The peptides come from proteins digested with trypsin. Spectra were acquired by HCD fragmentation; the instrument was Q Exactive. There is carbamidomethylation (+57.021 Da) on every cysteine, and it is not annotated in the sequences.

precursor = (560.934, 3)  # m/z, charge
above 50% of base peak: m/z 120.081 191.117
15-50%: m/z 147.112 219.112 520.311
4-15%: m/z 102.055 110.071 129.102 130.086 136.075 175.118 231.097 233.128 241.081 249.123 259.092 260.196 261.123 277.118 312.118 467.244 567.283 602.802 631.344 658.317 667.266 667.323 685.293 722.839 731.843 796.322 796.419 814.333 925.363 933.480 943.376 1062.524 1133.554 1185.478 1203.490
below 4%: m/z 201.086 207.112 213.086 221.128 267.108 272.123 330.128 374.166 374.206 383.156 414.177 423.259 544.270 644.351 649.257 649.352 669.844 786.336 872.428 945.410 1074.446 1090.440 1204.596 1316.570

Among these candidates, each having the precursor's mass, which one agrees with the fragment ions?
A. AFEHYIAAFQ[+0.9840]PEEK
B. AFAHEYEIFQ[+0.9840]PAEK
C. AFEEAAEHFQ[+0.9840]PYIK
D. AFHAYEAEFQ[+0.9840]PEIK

Choice C, AFEEAAEHFQ[+0.9840]PYIK.

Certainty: high
Peak identities: 102.055: immonium E; 110.071: immonium H; 120.081: immonium F; 129.102: y1-H2O; 130.086: y1-NH3; 136.075: immonium Y; 147.112: y1; 191.117: a2; 201.086: internal EA; 219.112: b2; 231.097: internal EE-CO; 233.128: internal PY-CO; 241.081: internal EE-H2O; 249.123: internal FE-CO; 259.092: internal EE; 260.196: y2; 261.123: internal PY; 267.108: internal EH; 272.123: internal EAA; 277.118: internal FE; 312.118: internal EEA-H2O; 330.128: internal EEA; 374.206: internal PYI; 414.177: internal EHF; 423.259: y3; 467.244: y7++; 520.311: y4; 567.283: y9++; 602.802: y10++; 649.352: y5; 658.317: y11-H2O++; 667.323: y11++; 722.839: y12-H2O++; 731.843: y12++; 796.419: y6; 933.480: y7; 1062.524: y8; 1133.554: y9; 1204.596: y10